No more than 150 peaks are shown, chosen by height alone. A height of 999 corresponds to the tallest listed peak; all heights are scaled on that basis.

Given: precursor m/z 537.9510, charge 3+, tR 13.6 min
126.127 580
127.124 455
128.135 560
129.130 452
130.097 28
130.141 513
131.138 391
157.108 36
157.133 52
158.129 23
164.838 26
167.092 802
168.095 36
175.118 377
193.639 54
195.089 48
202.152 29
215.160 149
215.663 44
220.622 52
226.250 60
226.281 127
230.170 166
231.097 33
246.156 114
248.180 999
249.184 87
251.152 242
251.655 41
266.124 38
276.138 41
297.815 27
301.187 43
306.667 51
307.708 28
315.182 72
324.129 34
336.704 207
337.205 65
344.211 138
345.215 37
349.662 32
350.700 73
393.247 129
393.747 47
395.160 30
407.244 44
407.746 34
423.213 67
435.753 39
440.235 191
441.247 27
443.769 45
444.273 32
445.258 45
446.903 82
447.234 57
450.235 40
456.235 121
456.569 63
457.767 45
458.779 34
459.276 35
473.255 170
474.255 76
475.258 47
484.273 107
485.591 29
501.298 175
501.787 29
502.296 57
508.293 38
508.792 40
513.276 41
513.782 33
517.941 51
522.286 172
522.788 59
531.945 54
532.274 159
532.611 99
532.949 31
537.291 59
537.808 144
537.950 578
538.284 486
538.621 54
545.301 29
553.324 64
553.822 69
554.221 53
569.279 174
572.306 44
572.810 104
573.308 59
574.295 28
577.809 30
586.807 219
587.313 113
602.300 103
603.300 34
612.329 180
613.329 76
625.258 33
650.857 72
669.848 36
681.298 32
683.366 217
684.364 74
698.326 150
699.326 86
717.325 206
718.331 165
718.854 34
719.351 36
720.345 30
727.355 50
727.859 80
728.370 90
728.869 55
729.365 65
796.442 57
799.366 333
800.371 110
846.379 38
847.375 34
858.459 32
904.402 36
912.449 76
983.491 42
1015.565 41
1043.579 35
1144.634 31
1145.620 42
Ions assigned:
- y1, 175.12
- y2, 246.16
- y3, 440.24
- y3²⁺, 220.62
- y4, 569.28
- y5, 698.33
- y5²⁺, 349.66
- y6, 799.37
- y7, 912.45
- y8, 983.49
- b1²⁺, 193.64
- b2, 501.30
- b2²⁺, 251.15
- b3²⁺, 315.18
- b4²⁺, 350.70
- b5²⁺, 407.24
- b6²⁺, 457.77
- b7, 1043.58
- b7²⁺, 522.29
- b8²⁺, 586.81
- y1-H2O, 157.11
- y3-NH3, 423.21
- y4-H2O²⁺, 276.14
- y5-NH3, 681.30
- b2-NH3, 484.27
- b3-NH3, 612.33
- b3-NH3²⁺, 306.67
- b4-NH3, 683.37
- b5-NH3, 796.44
- b7-H2O²⁺, 513.28
- b8-H2O²⁺, 577.81
- parent-H2O³⁺, 531.95
- parent-NH3³⁺, 532.27
- parent³⁺, 537.95
- internal TE, 231.10
- internal H(cam)A, 266.12
- internal EH(cam), 324.13
- internal TEEH(cam), 554.22
- tag ion, 230.17
- tag reporter, 126.13
- tag reporter, 127.12
- tag reporter, 128.14
- tag reporter, 129.13
- tag reporter, 130.14
- tag reporter, 131.14
- b2²⁺+i, 251.66
- b5²⁺+i, 407.75
- b7-H2O²⁺+i, 513.78
- b7²⁺+i, 522.79
- parent-NH3³⁺+i, 532.61
- parent-NH3³⁺+2i, 532.95
- parent³⁺+i, 538.28
- parent³⁺+2i, 538.62
- b8²⁺+i, 587.31
- b3-NH3+i, 613.33
- b4-NH3+i, 684.36
- y5+i, 699.33
- y6+i, 800.37
Top hit: (tmt)-RDQALTEEH(cam)AR
Confidence: good
Modified residues: a TMT 6/10/11-plex tag on the N-terminus and carbamidomethylation on H9 | Monoisotopic mass: 1610.8328 Da | Precursor error: -1.0 ppm | Matched intensity: 58% | Bond coverage: 10 of 10 | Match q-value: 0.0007 | Protein match: Alpha-actinin-1 (ACTN1, P12814) | Neutral mass: 1610.831 Da

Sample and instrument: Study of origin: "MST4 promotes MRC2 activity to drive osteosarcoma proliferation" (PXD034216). The sample was sourced from Homo sapiens. Experimental condition: strain: SaOS-2; material: osteosarcoma cells; tmt mix: MST4 overexpression and empty vector control, three replicates each. The digestion used trypsin. MS2 spectra: HCD, acquired on Orbitrap Fusion.